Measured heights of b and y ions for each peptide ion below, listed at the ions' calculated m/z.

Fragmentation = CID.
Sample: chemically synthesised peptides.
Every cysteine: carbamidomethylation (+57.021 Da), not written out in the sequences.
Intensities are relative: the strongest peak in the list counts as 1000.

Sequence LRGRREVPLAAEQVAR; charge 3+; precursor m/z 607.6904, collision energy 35
173.116;1 (y3^2+),
175.119;46 (y1),
237.145;4 (y4^2+),
242.161;28 (b4^2+),
246.156;20 (y2),
270.192;61 (b2),
301.666;5 (y5^2+),
320.212;1000 (b5^2+),
327.214;22 (b3),
345.224;47 (y3),
372.704;7 (y7^2+),
384.733;38 (b6^2+),
429.246;5 (y8^2+),
434.267;98 (b7^2+),
473.283;252 (y4),
477.772;75 (y9^2+),
482.794;21 (b8^2+),
483.315;111 (b4),
527.306;25 (y10^2+),
539.336;51 (b9^2+),
574.854;38 (b10^2+),
602.326;127 (y5),
610.373;54 (b11^2+),
639.416;34 (b5),
669.878;285 (y12^2+),
673.363;153 (y6),
674.894;234 (b12^2+),
738.923;207 (b13^2+),
744.400;234 (y7),
747.929;64 (y13^2+),
768.459;103 (b6),
776.439;395 (y14^2+),
788.458;189 (b14^2+),
823.976;511 (b15^2+),
854.490;3 (y15^2+),
857.484;91 (y8),
867.527;14 (b7),
954.537;337 (y9),
1053.605;190 (y10),
1077.664;1 (b9),
1148.701;2 (b10),
1182.648;150 (y11),
1338.749;2 (y12)

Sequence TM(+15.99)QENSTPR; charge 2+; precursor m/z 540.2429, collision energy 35
175.119;25 (y1),
249.090;190 (b2),
272.172;408 (y2),
373.219;215 (y3),
377.149;50 (b3),
416.201;47 (y7^2+),
460.251;172 (y4),
489.719;160 (y8^2+),
506.192;123 (b4),
574.294;243 (y5),
620.234;83 (b5),
703.337;272 (y6),
707.266;94 (b6),
808.314;119 (b7),
831.396;1000 (y7),
905.367;7 (b8),
978.431;6 (y8)

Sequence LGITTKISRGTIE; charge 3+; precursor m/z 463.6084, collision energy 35
148.060;35 (y1),
171.113;25 (b2),
261.145;10 (y2),
284.197;13 (b3),
288.161;1 (y5^2+),
307.697;4 (b6^2+),
362.192;4 (y3),
364.239;9 (b7^2+),
385.245;11 (b4),
388.219;6 (y7^2+),
419.214;5 (y4),
452.267;49 (y8^2+),
485.806;5 (b9^2+),
486.292;8 (b5),
502.790;39 (y9^2+),
514.317;7 (b10^2+),
553.314;331 (y10^2+),
564.840;49 (b11^2+),
609.856;209 (y11^2+),
614.387;10 (b6),
621.382;244 (b12^2+),
638.367;1000 (y12^2+),
662.347;17 (y6),
727.471;2 (b7),
775.431;9 (y7),
814.503;1 (b8),
1128.674;1 (b11)

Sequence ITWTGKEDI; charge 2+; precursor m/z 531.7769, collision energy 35
215.139;227 (b2),
247.129;30 (y2),
281.148;41 (y5^2+),
344.195;18 (b6^2+),
376.171;70 (y3),
401.218;307 (b3),
424.711;265 (y7^2+),
466.230;1000 (b8^2+),
502.266;210 (b4),
504.266;520 (y4),
559.287;39 (b5),
561.288;221 (y5),
662.336;160 (y6),
687.382;65 (b6),
816.425;33 (b7),
848.415;524 (y7),
931.452;231 (b8),
949.463;81 (y8)